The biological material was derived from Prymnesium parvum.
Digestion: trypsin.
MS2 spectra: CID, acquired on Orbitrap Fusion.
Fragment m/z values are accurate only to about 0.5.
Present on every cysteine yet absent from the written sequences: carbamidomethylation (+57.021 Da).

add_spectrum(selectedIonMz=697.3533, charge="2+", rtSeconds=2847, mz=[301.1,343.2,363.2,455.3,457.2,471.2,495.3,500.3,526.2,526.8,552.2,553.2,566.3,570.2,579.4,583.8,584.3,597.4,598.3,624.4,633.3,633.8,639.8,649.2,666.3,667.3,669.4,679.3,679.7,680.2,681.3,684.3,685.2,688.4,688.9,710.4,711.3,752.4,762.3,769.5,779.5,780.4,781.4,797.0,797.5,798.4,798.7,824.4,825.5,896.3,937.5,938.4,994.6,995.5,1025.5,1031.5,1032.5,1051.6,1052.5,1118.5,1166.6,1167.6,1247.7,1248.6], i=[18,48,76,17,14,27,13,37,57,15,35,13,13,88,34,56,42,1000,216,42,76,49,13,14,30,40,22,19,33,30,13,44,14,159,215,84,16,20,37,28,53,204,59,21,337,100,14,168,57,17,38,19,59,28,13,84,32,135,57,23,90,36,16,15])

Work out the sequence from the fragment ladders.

A precursor at m/z 697.3533 with charge 2+ means a neutral mass of 1392.692 Da.

y series, C-terminal residue first, counted from water plus a proton (19.018):
y 363.2: +344.2 = unidentified residues
y 500.3: +137.1 = H
y 597.4: +97.1 = P
y 710.4: +113.0 = L/I
y 824.4: +114.0 = N
y 937.5: +113.1 = L/I
y 994.6: +57.1 = G
y 1051.6: +57.0 = G
y 1166.6: +115.0 = D
From the last y ion to the intact peptide (MH+): 227.1 = a gap consistent with A + R, or K/Q + V, or L/I + N

The b-ion series, read from the N-terminus, with a start of 1.007 (one proton):
b 343.2: +342.2 = a gap consistent with R + W
b 570.2: +227.0 = a gap consistent with A + R, or K/Q + V, or L/I + N
b 684.3: +114.1 = N
b 797.5: +113.2 = L/I
b 1031.5: +234.0 = a gap consistent with A + Y, or F + S, or H + P, or M(+15.99) + S
b 1118.5: +87.0 = S
Delta (MH+ - H2O - last b): 257.2 = a gap consistent with A + W, or C(+57.02) + P, or E + K/Q, or R + T

Partial sequence: (227.1 Da)DGGLNLPHS(257.2 Da). Read L as L or I.

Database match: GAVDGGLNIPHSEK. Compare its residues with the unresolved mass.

227.1: GAV, 227.127 by calculation
257.2: EK, 257.138 by calculation
Whole peptide: calculated 1392.700 Da, measured 1392.692.

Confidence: 99%
Labelled peaks:
b4 343.2
y3 363.2
y4 500.3
y10++ 526.2
b7-H2O 552.2
b7-H2O 13C 553.2
b7 570.2
y5-H2O 579.4
y11++ 583.8
y5 597.4
y5 13C 598.3
y12++ 633.3
b8-H2O 666.3
b8-NH3 667.3
b8 684.3
b8 13C 685.2
prec-H2O++ 688.4
y6 710.4
y6 13C 711.3
a9 769.5
b9-H2O 779.5
b9-NH3 780.4
b9-NH3 13C 781.4
b9 797.5
b9 13C 798.4
y7 824.4
y7 13C 825.5
y8 937.5
y8 13C 938.4
y9 994.6
y9 13C 995.5
b11 1031.5
b11 13C 1032.5
y10 1051.6
y10 13C 1052.5
b12 1118.5
y11 1166.6
y11 13C 1167.6